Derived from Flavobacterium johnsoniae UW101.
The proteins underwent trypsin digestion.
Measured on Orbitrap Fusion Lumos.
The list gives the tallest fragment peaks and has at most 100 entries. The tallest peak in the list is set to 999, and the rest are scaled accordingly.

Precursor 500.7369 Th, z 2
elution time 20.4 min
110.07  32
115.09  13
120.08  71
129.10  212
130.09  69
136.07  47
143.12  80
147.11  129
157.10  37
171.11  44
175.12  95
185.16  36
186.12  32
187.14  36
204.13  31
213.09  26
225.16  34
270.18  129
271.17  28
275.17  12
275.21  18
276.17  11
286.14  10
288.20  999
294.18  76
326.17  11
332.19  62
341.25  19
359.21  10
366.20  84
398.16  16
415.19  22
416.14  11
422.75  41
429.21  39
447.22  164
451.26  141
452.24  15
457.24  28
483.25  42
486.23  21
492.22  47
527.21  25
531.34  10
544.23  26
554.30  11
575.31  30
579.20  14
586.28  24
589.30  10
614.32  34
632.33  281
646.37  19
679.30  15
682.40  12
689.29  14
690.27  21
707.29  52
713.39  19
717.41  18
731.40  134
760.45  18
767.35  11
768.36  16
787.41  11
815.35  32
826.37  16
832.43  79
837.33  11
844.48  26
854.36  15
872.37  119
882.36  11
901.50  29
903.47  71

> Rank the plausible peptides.
KGNDEYFK - near certain, 99%

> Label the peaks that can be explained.
imm. F: 120.08
y1-H2O: 129.10
y1-NH3: 130.09
imm. Y: 136.07
y1: 147.11
b2: 186.12
y2-H2O: 276.17
y2: 294.18
b4-NH3: 398.16
b4: 415.19
int GNDE: 416.14
y3: 457.24
prec-NH3^2: 492.22
b5-NH3: 527.21
b5: 544.23
y4: 586.28
a6: 679.30
b6-H2O: 689.29
b6-NH3: 690.27
b6: 707.29
y6: 815.35
a7: 826.37
b7-NH3: 837.33
b7: 854.36
y7: 872.37

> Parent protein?
Carboxyl-terminal processing peptidase-3 (Fjoh_0529, A5FMK9), residues 359 to 366.

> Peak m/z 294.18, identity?
The ion y2 gives the peak at m/z 294.18; it corresponds to the last 2 residues (FK), charge 1+.

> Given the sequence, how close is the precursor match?
theoretical_mz=500.7404; error=-6.9 ppm.